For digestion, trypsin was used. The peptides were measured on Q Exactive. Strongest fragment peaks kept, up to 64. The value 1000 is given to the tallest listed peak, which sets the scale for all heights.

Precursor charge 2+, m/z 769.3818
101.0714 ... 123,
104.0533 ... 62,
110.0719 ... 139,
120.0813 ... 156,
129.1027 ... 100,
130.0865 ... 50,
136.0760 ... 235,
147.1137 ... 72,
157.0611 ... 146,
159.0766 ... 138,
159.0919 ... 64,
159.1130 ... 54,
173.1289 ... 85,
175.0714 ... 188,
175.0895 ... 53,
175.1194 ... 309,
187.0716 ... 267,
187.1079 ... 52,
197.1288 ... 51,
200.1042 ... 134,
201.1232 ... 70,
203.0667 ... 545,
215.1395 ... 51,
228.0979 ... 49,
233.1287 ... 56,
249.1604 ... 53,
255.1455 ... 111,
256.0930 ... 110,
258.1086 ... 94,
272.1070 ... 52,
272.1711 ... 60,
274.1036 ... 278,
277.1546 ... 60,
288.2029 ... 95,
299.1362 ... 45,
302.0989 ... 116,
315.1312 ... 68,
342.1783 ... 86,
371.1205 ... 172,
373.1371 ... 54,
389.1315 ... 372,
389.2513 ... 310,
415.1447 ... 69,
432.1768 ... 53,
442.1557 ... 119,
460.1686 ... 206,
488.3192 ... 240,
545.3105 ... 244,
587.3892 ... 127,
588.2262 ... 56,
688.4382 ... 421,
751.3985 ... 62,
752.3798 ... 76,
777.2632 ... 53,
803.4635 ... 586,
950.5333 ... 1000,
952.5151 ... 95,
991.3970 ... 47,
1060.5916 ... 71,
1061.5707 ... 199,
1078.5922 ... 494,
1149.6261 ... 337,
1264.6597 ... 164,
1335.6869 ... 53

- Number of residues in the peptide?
  14 amino acid residues.

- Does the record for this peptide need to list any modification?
  No, there is none to report.

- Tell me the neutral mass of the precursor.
  1536.749 Da, from (m/z − 1.00728) × 2.

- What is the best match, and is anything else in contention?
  {"SDADAQFDTVVTLR": "99%"}

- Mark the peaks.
  y8 (950.5333), y7 (803.4635), b2 (203.0667), y9 (1078.5922), y6 (688.4382), b4 (389.1315), y10 (1149.6261), y3 (389.2513), y1 (175.1194), b3 (274.1036), DA internal (187.0716), y4 (488.3192), b5 (460.1686), y9-NH3 (1061.5707), a2 (175.0714), b4-H2O (371.1205), y11 (1264.6597), immonium F (120.0813), DA-CO internal (159.0766), AQ internal (200.1042), y5 (587.3892), immonium Q (101.0714), b5-H2O (442.1557), DAD internal (302.0989), b3-H2O (256.0930), y2 (288.2029), ADA internal (258.1086), TV-CO internal (173.1289), TV internal (201.1232), DAQ internal (315.1312), b6 (588.2262), DADA internal (373.1371), a5 (432.1768), y12 (1335.6869), TL-H2O internal (197.1288), TL internal (215.1395)

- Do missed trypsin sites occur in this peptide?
  Missed sites: 0.

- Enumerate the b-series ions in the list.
  b2, b3, b4, b5 and b6.

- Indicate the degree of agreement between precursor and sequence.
  Against the calculated m/z of 769.3783, the error is +4.6 ppm.